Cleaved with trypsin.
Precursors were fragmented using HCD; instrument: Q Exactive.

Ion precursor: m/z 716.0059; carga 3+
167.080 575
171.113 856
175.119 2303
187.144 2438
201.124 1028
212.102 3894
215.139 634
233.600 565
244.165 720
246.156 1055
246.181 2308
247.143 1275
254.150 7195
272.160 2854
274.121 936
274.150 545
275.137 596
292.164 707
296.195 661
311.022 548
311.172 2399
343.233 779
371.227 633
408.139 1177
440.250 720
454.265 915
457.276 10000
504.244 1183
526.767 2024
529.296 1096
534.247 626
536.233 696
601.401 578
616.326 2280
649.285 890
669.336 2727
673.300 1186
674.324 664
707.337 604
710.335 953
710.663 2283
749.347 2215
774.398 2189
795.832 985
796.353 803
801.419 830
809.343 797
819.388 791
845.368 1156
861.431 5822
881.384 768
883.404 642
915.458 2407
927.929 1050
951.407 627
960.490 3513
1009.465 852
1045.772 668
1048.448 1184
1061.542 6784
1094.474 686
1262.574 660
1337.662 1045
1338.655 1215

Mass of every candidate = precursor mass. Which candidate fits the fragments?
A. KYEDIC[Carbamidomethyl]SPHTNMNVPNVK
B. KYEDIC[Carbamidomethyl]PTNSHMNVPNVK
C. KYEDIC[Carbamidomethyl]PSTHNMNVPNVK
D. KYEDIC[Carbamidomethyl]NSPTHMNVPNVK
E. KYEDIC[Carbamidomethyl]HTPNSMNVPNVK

Best fit: C
b and y ions matched in the spectrum: 15 for A, 14 for B, 17 for C, 14 for D and 14 for E.

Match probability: 99%
Interpreted peaks: 457.28 (y(4)), 669.34 (y(12)^2+), 915.46 (y(8)), 311.17 (int. NVP), 246.18 (y(2)), 710.66 (prec-NH3^3+ isotope), 749.35 (y(13)^2+), 526.77 (y(9)^2+), 1338.66 (y(12) isotope), 673.30 (b(11)^2+), 408.14 (int. YED), 845.37 (b(14)^2+), 927.93 (y(16)^2+), 1337.66 (y(12)), 795.83 (b(13)^2+), 710.34 (prec-NH3^3+), 1009.47 (y(17)^2+), 801.42 (y(7)), 809.34 (b(6)), 440.25 (y(4)-NH3), 292.16 (b(2)), 536.23 (b(4)), 1094.47 (b(9)), 275.14 (b(2)-NH3), 274.15 (b(2)-H2O)